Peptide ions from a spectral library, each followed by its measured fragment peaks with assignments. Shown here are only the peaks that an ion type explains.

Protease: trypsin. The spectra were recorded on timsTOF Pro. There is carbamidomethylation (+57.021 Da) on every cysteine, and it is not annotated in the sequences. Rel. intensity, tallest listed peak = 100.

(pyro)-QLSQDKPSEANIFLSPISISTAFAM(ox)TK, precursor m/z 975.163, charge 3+
ion 1282.6677: 100 <y12>
ion 1294.6218: 62 <b12>
ion 1181.5370: 60 <b11>
ion 1441.6946: 55 <b13>
ion 647.8146: 50 <b12 2+>
ion 1369.7017: 42 <y13>
ion 872.4146: 31 <y8>
ion 1554.7770: 30 <b14>
ion 1641.8076: 27 <b15>
ion 1072.5350: 20 <y10>
ion 785.3805: 13 <y7>
ion 613.2980: 10 <y5>
ion 985.4990: 9 <y9>
ion 466.2304: 8 <y4>
ion 1067.4937: 7 <b10>
ion 2034.0388: 6 <b19-H2O>
ion 683.3298: 6 <b6>
ion 1185.6188: 6 <y11>
ion 298.1748: 5 <internal LSP>
ion 812.4010: 5 <b15-H2O 2+>
ion 712.8340: 5 <b13-NH3 2+>
ion 721.3809: 4 <y7-CH4SO>
ion 1482.7762: 4 <y14>
ion 1008.5360: 3 <y10-CH4SO>
ion 867.4153: 3 <b8>
ion 348.1915: 3 <internal FLS>
ion 632.8320: 3 <y12-H2O 2+>
ion 996.4655: 2 <b9>
ion 534.7566: 2 <b10 2+ isotope>
ion 1070.0472: 2 <b20 2+>
ion 534.2592: 2 <b10 2+>
ion 411.2557: 2 <internal LSPI>
ion 549.3003: 2 <y5-CH4SO>
ion 437.1824: 2 <internal AFAM(ox)>
ion 593.3060: 2 <y11 2+>
ion 769.3787: 2 <b14-NH3 2+>
ion 676.3486: 2 <y13-H2O 2+>
ion 489.7284: 2 <b9-H2O 2+>
ion 555.2395: 2 <b5>
ion 917.9604: 2 <b17-NH3 2+>
How sure: 99%

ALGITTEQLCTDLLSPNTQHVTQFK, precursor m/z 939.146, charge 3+
ion 2461.1990: 100 <y21>
ion 2360.1489: 78 <y20>
ion 2259.0837: 50 <y19>
ion 2631.2996: 46 <y23>
ion 2001.9930: 38 <y17>
ion 1199.6198: 38 <y10>
ion 1888.9142: 31 <y16>
ion 2130.0623: 31 <y18>
ion 327.2374: 28 <a4>
ion 643.8257: 21 <y11 2+>
ion 2574.2795: 19 <y22>
ion 2241.0754: 17 <y19-H2O>
ion 1728.8784: 12 <y15>
ion 686.3682: 11 <b7>
ion 523.2856: 10 <y4>
ion 1287.6406: 9 <y22 2+>
ion 756.9097: 9 <y13 2+>
ion 814.4274: 7 <b8>
ion 428.2871: 7 <a5>
ion 456.2795: 6 <b5>
ion 1286.6499: 6 <y11>
ion 539.3220: 6 <b6-H2O>
ion 355.2331: 5 <b4>
ion 700.3692: 5 <y12 2+>
ion 438.2666: 4 <b5-H2O>
ion 490.1976: 4 <internal LCTD>
How sure: 99%

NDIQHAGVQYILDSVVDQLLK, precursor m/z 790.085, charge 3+
ion 1126.5236: 100 <b10>
ion 715.4337: 60 <y6>
ion 1016.5610: 49 <y9>
ion 901.5334: 44 <y8>
ion 1129.6440: 44 <y10>
ion 835.3997: 28 <b8>
ion 616.3624: 22 <y5>
ion 1098.5308: 22 <a10>
ion 963.4664: 18 <b9>
ion 1108.5026: 13 <b10-H2O>
ion 814.5071: 11 <y7>
ion 736.3304: 9 <b7>
ion 1352.6818: 9 <b12>
ion 501.3359: 8 <y4>
ion 768.8803: 8 <b14-H2O 2+>
ion 734.3650: 6 <b13 2+>
ion 620.3058: 6 <b11 2+>
ion 758.9234: 5 <y13-NH3 2+>
ion 777.8854: 5 <b14 2+>
ion 373.2800: 5 <y3>
ion 1239.6160: 5 <b11>
ion 368.6704: 4 <b7 2+>
ion 429.2366: 4 <internal ILDS>
ion 471.2202: 3 <b4>
ion 316.1499: 3 <internal LDS>
ion 611.3000: 3 <b11-H2O 2+>
ion 1111.6296: 3 <y10-H2O>
How sure: 99%